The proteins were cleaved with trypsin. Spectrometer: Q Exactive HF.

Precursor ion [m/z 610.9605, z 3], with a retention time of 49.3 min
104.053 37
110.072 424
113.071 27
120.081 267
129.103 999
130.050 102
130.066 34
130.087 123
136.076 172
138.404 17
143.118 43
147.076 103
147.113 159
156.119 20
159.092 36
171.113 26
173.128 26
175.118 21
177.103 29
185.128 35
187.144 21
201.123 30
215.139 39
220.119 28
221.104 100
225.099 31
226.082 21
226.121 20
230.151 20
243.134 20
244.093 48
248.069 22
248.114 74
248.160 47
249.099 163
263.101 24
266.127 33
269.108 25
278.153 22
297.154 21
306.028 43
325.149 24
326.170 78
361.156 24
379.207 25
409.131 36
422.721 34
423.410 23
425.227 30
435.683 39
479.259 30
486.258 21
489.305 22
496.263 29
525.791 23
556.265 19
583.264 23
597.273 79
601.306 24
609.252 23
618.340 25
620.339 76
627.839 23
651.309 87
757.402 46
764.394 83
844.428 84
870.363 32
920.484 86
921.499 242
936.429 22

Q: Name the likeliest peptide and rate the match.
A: QHC(cam)SLFDVSHMLQTK (prob. 0.99)

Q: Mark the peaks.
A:
147.11 → y1
248.16 → y2
489.31 → y4
620.34 → y5
757.40 → y6
379.21 → y6²⁺
844.43 → y7
422.72 → y7²⁺
266.13 → b2
129.10 → y1-H2O
130.09 → y1-NH3
230.15 → y2-H2O
248.11 → b2-H2O
249.10 → b2-NH3
409.13 → b3-NH3
609.25 → b5-NH3
870.36 → b7-H2O
435.68 → b7-H2O²⁺
597.27 → b10-H2O²⁺
361.16 → int(C(cam)SL)
104.05 → M immonium
110.07 → H immonium
120.08 → F immonium

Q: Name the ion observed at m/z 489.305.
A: The peak at m/z 489.305 is the ion y4, which here means the last 4 residues (LQTK), charge 1+.

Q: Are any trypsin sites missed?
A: Count: 0.

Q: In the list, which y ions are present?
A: y1, y2, y4, y5, y6 and y7.